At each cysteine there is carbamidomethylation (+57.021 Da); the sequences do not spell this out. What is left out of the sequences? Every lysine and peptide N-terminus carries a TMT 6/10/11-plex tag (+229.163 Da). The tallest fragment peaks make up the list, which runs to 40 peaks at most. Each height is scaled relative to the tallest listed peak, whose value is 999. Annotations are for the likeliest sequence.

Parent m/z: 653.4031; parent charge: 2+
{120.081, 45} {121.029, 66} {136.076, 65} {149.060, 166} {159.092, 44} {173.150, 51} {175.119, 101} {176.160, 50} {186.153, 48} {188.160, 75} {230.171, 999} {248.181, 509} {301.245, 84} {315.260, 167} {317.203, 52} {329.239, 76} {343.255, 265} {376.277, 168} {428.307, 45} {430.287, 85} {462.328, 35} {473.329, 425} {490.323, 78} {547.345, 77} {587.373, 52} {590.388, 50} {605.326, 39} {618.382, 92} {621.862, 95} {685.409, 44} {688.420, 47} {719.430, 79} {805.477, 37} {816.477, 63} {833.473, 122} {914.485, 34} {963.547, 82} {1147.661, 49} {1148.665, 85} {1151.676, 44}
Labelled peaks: y1 +K 376.277 | y2 +P 473.329 | y3 +N 587.373 | y4 +T 688.420 | y6 +GA 816.477 | y7 +F 963.547 | b1 +L 343.255 | b2 +F 490.323 | b3 +G 547.345 | b4 +A 618.382 | b5 +T 719.430 | b6 +N 833.473 | a1 315.260 | a2 462.328 | a4 590.388 | a6 805.477 | Imm-F 120.081 | tag ion 230.171
Match: LFGATNPK
ID confidence: almost certain
Elemental formula: C55[13C]8H102N12[15N]2O15
Mass error: +4.5 ppm
Share of listed intensity explained: 60%
Protein: N-alpha-acetyltransferase 15, NatA auxiliary subunit (Naa15, Q80UM3)
Observed mass: 1304.792 Da

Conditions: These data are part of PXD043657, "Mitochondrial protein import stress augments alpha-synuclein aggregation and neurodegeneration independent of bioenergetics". The sample under study is from Mus musculus. Sample details: material: spinal cord, Triton X-100 insoluble fraction; extract: 0.5% Triton X-100 insoluble fraction. Protease: trypsin. MS instrument: Orbitrap Fusion Lumos.